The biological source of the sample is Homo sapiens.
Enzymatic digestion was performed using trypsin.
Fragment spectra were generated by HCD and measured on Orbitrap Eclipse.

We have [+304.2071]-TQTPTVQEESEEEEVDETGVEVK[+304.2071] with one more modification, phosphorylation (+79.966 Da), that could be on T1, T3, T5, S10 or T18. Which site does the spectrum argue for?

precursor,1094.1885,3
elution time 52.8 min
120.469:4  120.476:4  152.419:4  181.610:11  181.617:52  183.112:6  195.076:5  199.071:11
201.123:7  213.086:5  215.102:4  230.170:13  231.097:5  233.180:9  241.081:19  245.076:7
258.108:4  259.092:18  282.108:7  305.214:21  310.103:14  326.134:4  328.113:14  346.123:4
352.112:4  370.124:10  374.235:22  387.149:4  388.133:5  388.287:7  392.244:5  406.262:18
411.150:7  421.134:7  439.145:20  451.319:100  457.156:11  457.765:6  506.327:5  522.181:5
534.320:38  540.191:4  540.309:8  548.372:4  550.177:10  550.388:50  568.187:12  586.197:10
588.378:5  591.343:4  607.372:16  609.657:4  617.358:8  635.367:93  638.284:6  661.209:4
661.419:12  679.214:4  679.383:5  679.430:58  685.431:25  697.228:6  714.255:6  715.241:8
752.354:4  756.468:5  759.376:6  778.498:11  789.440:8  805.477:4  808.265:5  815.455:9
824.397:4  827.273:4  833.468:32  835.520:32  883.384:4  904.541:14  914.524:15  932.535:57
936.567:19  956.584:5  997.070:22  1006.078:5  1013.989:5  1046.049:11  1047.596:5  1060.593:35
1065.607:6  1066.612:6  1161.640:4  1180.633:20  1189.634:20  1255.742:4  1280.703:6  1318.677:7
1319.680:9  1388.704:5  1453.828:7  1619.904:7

Fits S10, not T5: b5 at 833.468, b6 at 932.535 and b7 at 1060.593. Take b3 at 635.367, b6 at 932.535 and b7 at 1060.593: this evidence fits S10 and not T3. S10 fits y6 at 936.567, y7 at 1065.607 and y8 at 1180.633; the alternative, T18, fails to. S10 carries the modification: [+304.2071]-TQTPTVQEES[+79.9663]EEEEVDETGVEVK[+304.2071].

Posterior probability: 0.99
Fragment assignments:
183.112,internal TV-H2O
201.123,internal TV
213.086,internal ET-H2O
215.102,internal VD
231.097,internal ET
241.081,internal EE-H2O
245.076,internal DE
258.108,internal QE
259.092,internal EE
305.214,intact tag
328.113,internal DET-H2O
346.123,internal DET
370.124,internal EEE-H2O
387.149,internal QEE
388.133,internal EEE
406.262,b1
451.319,y1
506.327,a2
534.320,b2
550.388,y2
607.372,a3
617.358,b3-H2O
635.367,b3
661.419,y3-H2O
679.430,y3
778.498,y4
805.477,a5
815.455,b5-H2O
833.468,b5
835.520,y5
904.541,a6
914.524,b6-H2O
932.535,b6
936.567,y6
1047.596,y7-H2O
1060.593,b7
1065.607,y7
1066.612,y7 isotope
1161.640,a8
1180.633,y8
1189.634,b8
1318.677,b9
1319.680,b9 isotope